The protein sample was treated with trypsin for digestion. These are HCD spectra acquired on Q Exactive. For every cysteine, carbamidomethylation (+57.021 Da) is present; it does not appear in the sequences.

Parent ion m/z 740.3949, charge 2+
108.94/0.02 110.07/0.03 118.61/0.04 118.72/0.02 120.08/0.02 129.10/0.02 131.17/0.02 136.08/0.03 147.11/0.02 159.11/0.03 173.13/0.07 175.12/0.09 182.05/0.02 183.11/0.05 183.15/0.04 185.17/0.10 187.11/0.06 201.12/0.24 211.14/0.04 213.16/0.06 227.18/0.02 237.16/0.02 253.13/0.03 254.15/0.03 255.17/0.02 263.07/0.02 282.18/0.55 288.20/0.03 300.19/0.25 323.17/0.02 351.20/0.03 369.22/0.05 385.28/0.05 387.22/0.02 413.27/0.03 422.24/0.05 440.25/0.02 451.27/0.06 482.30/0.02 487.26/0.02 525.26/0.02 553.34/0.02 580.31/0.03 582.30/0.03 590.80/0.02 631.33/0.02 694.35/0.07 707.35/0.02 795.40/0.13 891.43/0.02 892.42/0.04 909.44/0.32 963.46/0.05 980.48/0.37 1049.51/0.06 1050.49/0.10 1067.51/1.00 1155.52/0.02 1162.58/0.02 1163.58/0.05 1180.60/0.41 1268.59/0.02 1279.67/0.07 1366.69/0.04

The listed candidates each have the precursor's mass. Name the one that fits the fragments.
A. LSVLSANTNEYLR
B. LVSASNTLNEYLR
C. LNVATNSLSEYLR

It's A: LSVLSANTNEYLR. The b and y ion matches total 16 for A, 10 for B and 5 for C.

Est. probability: 99%
Peaks accounted for: y1 at 175.12, y2 at 288.20, y3 at 451.27, y4 at 580.31, y5 at 694.35, y6 at 795.40, y7 at 909.44, y8 at 980.48, y9 at 1067.51, y10 at 1180.60, y10++ at 590.80, y11 at 1279.67, y12 at 1366.69, b2 at 201.12, b3 at 300.19, b4 at 413.27, y7-H2O at 891.43, y7-NH3 at 892.42, y8-NH3 at 963.46, y9-H2O at 1049.51, y9-NH3 at 1050.49, y9-H2O++ at 525.26, y10-H2O at 1162.58, y10-NH3 at 1163.58, y11-H2O++ at 631.33, b2-H2O at 183.11, b3-H2O at 282.18, b5-H2O at 482.30, b6-H2O at 553.34, a2 at 173.13, a4 at 385.28, int(SV-CO) at 159.11, int(VL-CO) at 185.17, int(SV) at 187.11, int(VL) at 213.16, int(SVLS) at 387.22, imm Y at 136.08